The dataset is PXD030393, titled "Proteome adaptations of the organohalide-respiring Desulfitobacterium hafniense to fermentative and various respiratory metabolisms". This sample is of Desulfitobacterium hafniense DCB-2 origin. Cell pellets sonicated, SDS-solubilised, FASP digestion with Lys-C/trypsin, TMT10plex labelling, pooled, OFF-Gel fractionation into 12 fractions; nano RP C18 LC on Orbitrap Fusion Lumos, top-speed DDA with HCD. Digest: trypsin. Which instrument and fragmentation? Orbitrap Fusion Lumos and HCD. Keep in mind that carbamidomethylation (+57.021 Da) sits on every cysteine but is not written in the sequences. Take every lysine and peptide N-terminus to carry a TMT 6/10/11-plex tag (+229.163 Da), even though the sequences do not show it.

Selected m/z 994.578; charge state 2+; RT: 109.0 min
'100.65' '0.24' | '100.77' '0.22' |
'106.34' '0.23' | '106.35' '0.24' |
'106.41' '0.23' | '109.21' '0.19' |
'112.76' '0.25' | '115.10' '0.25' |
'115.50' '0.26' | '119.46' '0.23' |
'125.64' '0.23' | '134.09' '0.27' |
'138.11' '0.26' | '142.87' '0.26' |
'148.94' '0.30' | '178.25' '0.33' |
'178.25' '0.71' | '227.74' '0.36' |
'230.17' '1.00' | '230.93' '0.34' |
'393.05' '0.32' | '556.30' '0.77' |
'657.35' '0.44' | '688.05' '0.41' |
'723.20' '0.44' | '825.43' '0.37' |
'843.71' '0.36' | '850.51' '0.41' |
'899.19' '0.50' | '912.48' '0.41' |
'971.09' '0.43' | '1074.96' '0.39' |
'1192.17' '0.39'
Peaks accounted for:
850.51 y5
556.30 b2
657.35 b3
912.48 b6
230.17 whole tag
Candidate peptides:
#1 YYTPASLIFQQAK (80%)
#2 other (20%)
Observed mass: 1987.141 Da